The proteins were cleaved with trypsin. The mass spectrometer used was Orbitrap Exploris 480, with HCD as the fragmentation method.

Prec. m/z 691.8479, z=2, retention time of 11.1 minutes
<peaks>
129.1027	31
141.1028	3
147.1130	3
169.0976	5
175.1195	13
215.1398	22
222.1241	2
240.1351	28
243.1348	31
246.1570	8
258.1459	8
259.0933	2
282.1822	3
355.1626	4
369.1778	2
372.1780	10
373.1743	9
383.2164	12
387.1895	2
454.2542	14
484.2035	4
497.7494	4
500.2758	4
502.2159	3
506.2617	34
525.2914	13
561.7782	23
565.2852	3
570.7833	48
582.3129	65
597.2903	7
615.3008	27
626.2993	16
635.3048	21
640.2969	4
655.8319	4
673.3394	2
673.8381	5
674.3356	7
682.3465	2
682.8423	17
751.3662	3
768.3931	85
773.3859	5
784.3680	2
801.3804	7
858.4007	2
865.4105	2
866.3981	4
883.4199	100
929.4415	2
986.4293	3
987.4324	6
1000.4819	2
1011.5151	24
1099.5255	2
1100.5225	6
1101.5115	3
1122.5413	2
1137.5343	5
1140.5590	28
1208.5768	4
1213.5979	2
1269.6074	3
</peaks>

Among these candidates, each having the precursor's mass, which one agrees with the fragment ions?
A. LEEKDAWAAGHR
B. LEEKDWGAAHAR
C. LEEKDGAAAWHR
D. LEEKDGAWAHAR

Option B. Matches (b and y ions) = 14 for A, 24 for B, 14 for C and 20 for D.

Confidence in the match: very high
Peaks accounted for: y1 = 175.12, a2 = 215.14, int EK-H2O = 240.14, b2 = 243.13, y2 = 246.16, int EK = 258.15, int EE = 259.09, int EKD-H2O = 355.16, int EEK-H2O = 369.18, b3 = 372.18, int EKD = 373.17, y3 = 383.22, int EEK = 387.19, y4 = 454.25, y9-NH3++ = 497.75, b4 = 500.28, int EEKD = 502.22, y9++ = 506.26, y5 = 525.29, y10-H2O++ = 561.78, y6-NH3 = 565.29, y10++ = 570.78, y6 = 582.31, b5-H2O = 597.29, b5 = 615.30, y11-H2O++ = 626.30, y11++ = 635.30, precursor-H2O++ = 682.84, y7-NH3 = 751.37, y7 = 768.39, a6 = 773.39, b6 = 801.38, b7 = 858.40, y8-H2O = 865.41, y8-NH3 = 866.40, y8 = 883.42, b8 = 929.44, b9 = 1000.48, y9 = 1011.52, y10-H2O = 1122.54, b10 = 1137.53, y10 = 1140.56, b11 = 1208.58, y11 = 1269.61